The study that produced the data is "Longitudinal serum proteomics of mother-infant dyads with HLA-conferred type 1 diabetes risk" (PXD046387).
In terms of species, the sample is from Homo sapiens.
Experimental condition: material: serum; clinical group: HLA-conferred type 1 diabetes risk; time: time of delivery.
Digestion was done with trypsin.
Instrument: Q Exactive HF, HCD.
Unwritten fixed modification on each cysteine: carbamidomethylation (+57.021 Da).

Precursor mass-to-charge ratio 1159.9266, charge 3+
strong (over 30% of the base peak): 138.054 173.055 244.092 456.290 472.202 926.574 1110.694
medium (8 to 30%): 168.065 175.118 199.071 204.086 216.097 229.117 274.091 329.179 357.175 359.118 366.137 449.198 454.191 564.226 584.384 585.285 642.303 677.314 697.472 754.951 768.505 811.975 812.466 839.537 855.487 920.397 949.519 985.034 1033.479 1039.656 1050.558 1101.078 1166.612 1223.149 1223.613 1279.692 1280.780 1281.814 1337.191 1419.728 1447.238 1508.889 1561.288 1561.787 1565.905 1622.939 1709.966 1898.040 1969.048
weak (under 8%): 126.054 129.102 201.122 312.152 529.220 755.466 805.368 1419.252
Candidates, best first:
#1 DGAIDLGYDLLMTMAGMSGGPMGLAISAALKPALR [almost certain]
Modifications: none
Molecular formula: C151H253N39O46S4
Calculated monoisotopic mass: 3476.7540 Da
Precursor error: +1.1 ppm
Explained intensity: 76%
Cleavages seen: 26 of 34
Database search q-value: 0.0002
Species: Homo sapiens
Precursor neutral mass: 3476.758 Da
Fragment ions:
456.29	y4
244.09	b3
926.57	y9
1110.69	y11
173.06	b2
472.20	b5
584.38	y5
1039.66	y10
1101.08	y23++
985.03	y21++
949.52	y20++
357.18	b4
1561.79	y31++ iso1
1508.89	y15
1709.97	y18
1447.24	y29++
768.51	y7
175.12	y1
1622.94	y17
839.54	y8
1898.04	y20
697.47	y6
1050.56	y22++
855.49	y18++
454.19	b5-H2O
449.20	internal-DLGY
585.29	b6
1223.15	y25++
1565.91	y16
229.12	internal-ID
754.95	y15++
216.10	a3
1337.19	y27++
920.40	b9
1969.05	y21
642.30	b7
1033.48	b10
1561.29	y31++
329.18	a4
1279.69	y26++
811.98	y17++
201.12	internal-IS
805.37	b8